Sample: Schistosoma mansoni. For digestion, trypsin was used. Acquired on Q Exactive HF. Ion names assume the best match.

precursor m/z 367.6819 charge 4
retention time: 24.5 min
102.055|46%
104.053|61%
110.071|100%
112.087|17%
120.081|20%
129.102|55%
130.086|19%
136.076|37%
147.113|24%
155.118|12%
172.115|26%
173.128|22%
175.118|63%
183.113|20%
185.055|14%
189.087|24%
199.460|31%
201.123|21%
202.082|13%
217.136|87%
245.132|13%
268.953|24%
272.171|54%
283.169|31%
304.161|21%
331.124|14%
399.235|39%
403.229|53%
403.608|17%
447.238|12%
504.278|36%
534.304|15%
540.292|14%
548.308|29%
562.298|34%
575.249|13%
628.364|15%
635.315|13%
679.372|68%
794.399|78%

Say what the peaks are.
y1 +R = 175.12; y2 +P = 272.17; y4^2 +HR = 283.17; y5 +N = 679.37; y6 +D = 794.40; y7^2 +V = 447.24; b2 +ML = 245.13; b5 +SNE = 575.25; y4-NH3 = 548.31; a2 = 217.14; int LS-CO = 173.13; int LS-H2O = 183.11; int LS = 201.12; int SN = 202.08; int SNE = 331.12; immonium E = 102.06; immonium M = 104.05; immonium H = 110.07; immonium R-NH3 = 112.09

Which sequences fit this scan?
MLSNEVDNHRPR (confidence 99%)
Probably co-isolated: RLEYHVER (3+), giving y2 = 304.16; b3 = 399.24; y3 = 403.23; y4 = 540.29; b4 = 562.30